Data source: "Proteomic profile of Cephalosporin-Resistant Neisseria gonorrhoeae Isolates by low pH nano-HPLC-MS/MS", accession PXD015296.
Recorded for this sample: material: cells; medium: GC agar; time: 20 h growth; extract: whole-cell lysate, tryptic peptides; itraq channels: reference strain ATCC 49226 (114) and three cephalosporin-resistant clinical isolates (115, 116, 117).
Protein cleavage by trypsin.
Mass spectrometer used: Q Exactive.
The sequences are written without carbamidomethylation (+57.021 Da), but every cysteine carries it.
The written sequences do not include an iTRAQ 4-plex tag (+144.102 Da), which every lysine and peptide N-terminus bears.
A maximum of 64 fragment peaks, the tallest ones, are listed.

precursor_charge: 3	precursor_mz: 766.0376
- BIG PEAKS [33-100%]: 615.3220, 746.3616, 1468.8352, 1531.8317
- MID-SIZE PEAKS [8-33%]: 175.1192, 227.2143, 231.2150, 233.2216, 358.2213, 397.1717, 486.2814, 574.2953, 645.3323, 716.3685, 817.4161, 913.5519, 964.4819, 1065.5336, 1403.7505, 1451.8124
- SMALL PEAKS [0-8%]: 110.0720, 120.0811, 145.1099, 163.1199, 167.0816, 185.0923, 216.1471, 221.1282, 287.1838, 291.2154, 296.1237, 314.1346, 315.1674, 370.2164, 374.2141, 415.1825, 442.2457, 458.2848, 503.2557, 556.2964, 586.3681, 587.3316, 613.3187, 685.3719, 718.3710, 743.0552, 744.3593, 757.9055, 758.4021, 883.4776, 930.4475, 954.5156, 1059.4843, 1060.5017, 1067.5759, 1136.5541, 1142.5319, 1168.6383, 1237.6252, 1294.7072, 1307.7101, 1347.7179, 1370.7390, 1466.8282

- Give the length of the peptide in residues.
  21 residues in total.

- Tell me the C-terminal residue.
  Arginine (R).

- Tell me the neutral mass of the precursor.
  The expression (m/z − 1.00728) × 3 evaluates to 2295.091 Da.

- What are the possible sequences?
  {"AAAQEMPSETATFTAAAEQAR": "99%"}

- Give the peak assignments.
  175.1192 is y1; 374.2141 is y3; 503.2557 is y4; 574.2953 is y5; 645.3323 is y6; 716.3685 is y7; 817.4161 is y8; 964.4819 is y9; 1065.5336 is y10; 1237.6252 is y12; 216.1471 is b1; 287.1838 is b2; 358.2213 is b3; 486.2814 is b4; 615.3220 is b5; 746.3616 is b6; 930.4475 is b8; 1059.4843 is b9; 1142.5319 is b10-H2O; 458.2848 is a4; 587.3316 is a5; 718.3710 is a6; 167.0816 is internal PS-H2O; 185.0923 is internal PS; 296.1237 is internal PSE-H2O; 314.1346 is internal PSE; 315.1674 is internal TAAA; 415.1825 is internal PSET; 120.0811 is immonium F; 145.1099 is tag ion